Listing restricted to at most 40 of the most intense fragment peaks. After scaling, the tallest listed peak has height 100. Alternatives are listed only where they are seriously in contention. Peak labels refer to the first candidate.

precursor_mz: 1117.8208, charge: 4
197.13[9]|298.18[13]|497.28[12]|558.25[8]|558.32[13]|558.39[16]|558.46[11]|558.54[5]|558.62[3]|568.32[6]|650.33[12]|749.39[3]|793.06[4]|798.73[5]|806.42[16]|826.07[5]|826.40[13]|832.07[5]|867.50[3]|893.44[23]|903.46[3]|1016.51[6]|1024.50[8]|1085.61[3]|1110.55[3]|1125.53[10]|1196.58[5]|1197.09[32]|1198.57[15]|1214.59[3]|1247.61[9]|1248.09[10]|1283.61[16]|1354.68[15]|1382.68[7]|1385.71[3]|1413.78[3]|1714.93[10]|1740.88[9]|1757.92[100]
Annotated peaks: 650.33 -> y5, 749.39 -> y6, 806.42 -> y7, 893.44 -> y8, 1024.50 -> y9, 1125.53 -> y10, 1196.58 -> y11, 1283.61 -> y12, 1382.68 -> y13, 1016.51 -> y19^2+, 1197.09 -> y22^2+, 832.07 -> y23^3+, 1247.61 -> b22^2+
Putative peptide: IDNEALYDIC(+57.02)SKTLKLPTPTYGDLNHLVSATMSGVTTC(+57.02)LR - 90%
Monoisotopic mass: 4467.2124 Da
Error: +9.3 ppm
Backbone bonds with an ion: 13 of 39
Protein match: Tubulin beta-8 chain (TUBB8, Q3ZCM7)
Location: 202-241
Organism: Homo sapiens
Observed mass: 4467.254 Da
Stretches of unproven order: I1-P17, P19-Y21, D23-L27, T36-R40

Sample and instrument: Taxonomy: Homo sapiens. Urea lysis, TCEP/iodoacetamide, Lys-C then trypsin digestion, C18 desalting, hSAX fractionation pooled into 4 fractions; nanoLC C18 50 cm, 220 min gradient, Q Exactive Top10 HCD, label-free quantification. The sample: strain: NB4; material: cells; medium: RPMI-1640; method: label-free nanoLC-MS/MS, Q Exactive, Top10 HCD. The spectra were recorded with HCD fragmentation.